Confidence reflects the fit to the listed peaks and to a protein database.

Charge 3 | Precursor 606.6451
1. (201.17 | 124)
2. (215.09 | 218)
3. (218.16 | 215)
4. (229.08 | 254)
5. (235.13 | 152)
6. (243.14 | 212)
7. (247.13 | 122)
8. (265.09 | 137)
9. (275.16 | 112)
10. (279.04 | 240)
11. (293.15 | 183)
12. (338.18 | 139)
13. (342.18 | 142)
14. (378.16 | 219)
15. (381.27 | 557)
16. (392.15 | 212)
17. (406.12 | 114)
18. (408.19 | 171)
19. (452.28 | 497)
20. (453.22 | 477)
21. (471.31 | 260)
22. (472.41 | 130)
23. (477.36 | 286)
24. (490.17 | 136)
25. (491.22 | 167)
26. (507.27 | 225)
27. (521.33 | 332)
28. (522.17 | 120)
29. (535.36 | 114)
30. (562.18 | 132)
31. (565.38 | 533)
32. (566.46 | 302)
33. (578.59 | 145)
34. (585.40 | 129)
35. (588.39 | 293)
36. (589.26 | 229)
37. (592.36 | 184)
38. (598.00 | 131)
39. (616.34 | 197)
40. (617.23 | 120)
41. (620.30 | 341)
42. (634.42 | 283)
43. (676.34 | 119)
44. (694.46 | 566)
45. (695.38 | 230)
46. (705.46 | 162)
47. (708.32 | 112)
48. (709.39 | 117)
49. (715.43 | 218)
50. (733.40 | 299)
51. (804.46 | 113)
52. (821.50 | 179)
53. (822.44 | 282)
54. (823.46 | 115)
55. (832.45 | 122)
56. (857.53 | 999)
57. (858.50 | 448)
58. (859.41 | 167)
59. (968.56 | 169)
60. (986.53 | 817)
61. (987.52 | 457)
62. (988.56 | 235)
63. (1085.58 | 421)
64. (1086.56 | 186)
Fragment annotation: 857.53 is y7; 986.53 is y8; 694.46 is y6; 381.27 is y3; 565.38 is y5; 452.28 is y4; 987.52 is y8 isotope; 858.50 is y7 isotope; 1085.58 is y9; 733.40 is b6; 634.42 is b5; 471.31 is b4; 695.38 is y6 isotope; 215.09 is a2; 715.43 is b6-18; 218.16 is y2; 243.14 is b2; 616.34 is b5-18; 1086.56 is y9 isotope; 968.56 is y8-18; 705.46 is a6; 201.17 is y2-17; 832.45 is b7
ID: ELIDYVVEYELAYAK (prob. 0.99)
Formula: C86H128N16O27
Error: -0.0 ppm
Matched intensity: 52%
Cleavages seen: 11 of 14
Order not fixed by the main ion series: E1-L2, I3-D4, A14-K15

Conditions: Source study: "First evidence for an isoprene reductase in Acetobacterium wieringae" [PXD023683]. The sample: organism: enrichment culture (Acetobacterium wieringae and Comamonas sp.); material: cells; medium: H2/bicarbonate minimal medium; treatment: isoprene; time: 10 days. The enzyme used for digestion was trypsin. The mass spectrometer used was Orbitrap Fusion Lumos, with HCD as the fragmentation method. Expect fragment mass errors of up to 0.5 m/z.